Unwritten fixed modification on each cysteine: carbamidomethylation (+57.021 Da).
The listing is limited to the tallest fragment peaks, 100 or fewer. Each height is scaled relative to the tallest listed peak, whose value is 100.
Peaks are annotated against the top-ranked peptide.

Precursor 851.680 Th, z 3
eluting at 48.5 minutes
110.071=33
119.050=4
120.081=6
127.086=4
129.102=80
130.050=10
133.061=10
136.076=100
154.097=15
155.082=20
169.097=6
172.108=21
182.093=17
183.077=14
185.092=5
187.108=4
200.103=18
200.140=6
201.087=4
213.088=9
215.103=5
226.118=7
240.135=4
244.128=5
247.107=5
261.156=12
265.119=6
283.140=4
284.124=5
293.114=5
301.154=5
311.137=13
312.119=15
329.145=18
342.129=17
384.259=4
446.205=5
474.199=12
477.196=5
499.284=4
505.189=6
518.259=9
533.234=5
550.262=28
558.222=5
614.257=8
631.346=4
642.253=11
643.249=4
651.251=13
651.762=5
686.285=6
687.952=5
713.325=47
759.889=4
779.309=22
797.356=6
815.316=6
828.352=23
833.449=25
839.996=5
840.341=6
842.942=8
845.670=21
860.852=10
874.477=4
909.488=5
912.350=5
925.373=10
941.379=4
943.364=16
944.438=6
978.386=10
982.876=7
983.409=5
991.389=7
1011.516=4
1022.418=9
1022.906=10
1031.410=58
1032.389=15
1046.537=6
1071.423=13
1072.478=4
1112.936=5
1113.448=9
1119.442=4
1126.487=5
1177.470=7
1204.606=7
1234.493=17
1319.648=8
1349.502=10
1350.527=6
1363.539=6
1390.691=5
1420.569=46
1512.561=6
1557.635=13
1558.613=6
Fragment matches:
* 550.262 = y4
* 713.325 = y5 +Y
* 828.352 = y6 +D
* 943.364 = y7 +D
* 1071.423 = y8 +Q
* 1234.493 = y9 +Y
* 1363.539 = y10 +E
* 1420.569 = y11 +G
* 1557.635 = y12 +H
* 779.309 = y12++
* 860.852 = y13++ +Y
* 925.373 = y14++ +E
* 982.876 = y15++ +D
* 1031.410 = y16++ +P
* 1112.936 = y17++ +Y
* 1177.470 = y18++ +E
* 200.103 = b2 +QA
* 329.145 = b3 +E
* 533.234 = y4-NH3
* 1022.418 = y16-H2O++
* 1022.906 = y16-NH3++
* 182.093 = b2-H2O
* 183.077 = b2-NH3
* 311.137 = b3-H2O
* 312.119 = b3-NH3
* 474.199 = b4-H2O
* 686.285 = b6-H2O
* 815.316 = b7-H2O
* 978.386 = b8-H2O
* 558.222 = b9-H2O++
* 651.251 = b11-H2O++
* 651.762 = b11-NH3++
* 912.350 = b15-NH3++
* 172.108 = a2
* 301.154 = a3
* 845.670 = p-H2O+++
* 185.092 = int. PD-CO
* 201.087 = int. AE
* 213.088 = int. PD
* 265.119 = int. EY-CO
* 293.114 = int. EY
* 342.129 = int. PDE
* 505.189 = int. EYPD
* 642.253 = int. PDEYH
* 110.071 = imm(H)
* 136.076 = imm(Y)
Call: QAEYPDEYHGEYQDDYPRDY (confidence 99%)
Formula: C113H145N27O42
Theoretical neutral mass: 2552.0040 Da
Bond coverage: 15 of 19
Source protein: Calponin-3 (CNN3, Q15417)
Position in protein: 301-320
Organism: Homo sapiens
Order taken from the database: Q1-A2, P17-Y20

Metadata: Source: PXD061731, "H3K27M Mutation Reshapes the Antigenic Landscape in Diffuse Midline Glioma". The biological material was derived from Homo sapiens. The sample: strain: BT245; material: cells; genotype: H3K27M knockout (mutant H3F3A allele disrupted); health: diffuse midline glioma, H3K27-altered; treatment: untreated; medium: tumour stem medium; extract: HLA class I immunoprecipitation (W6/32). The samples were not digested with a protease. How were the spectra acquired? On Orbitrap Exploris 480, using HCD.